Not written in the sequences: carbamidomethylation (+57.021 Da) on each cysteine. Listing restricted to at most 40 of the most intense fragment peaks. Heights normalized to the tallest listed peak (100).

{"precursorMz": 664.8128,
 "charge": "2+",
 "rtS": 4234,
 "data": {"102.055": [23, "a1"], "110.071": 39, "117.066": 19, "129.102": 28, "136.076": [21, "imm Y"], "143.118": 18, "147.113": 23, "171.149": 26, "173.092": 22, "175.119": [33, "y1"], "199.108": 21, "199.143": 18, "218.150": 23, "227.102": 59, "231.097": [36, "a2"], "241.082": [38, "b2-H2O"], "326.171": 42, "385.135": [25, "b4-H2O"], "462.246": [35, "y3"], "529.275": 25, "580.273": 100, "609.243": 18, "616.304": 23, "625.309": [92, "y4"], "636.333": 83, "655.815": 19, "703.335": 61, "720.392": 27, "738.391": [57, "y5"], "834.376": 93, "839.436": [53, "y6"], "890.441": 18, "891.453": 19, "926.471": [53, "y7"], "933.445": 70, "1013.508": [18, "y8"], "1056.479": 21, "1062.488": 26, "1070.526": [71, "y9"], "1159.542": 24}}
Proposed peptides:
#1 EEGSSTIYTWR	99%
Explained intensity: 36%
Neutral mass: 1327.611 Da
Order not fixed by the main ion series: T9-W10

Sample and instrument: FASP (pure cultures, matrix 1) or S-Trap (matrices 2, 3) lysis and tryptic digestion, C18 desalting; peptides mixed at defined ratios; 1 µg on 75 cm C18 nanoLC, 140 min gradient, Orbitrap Exploris 480 DDA top15. Proteins were digested with trypsin. Acquisition details: instrument Orbitrap Exploris 480, fragmentation HCD.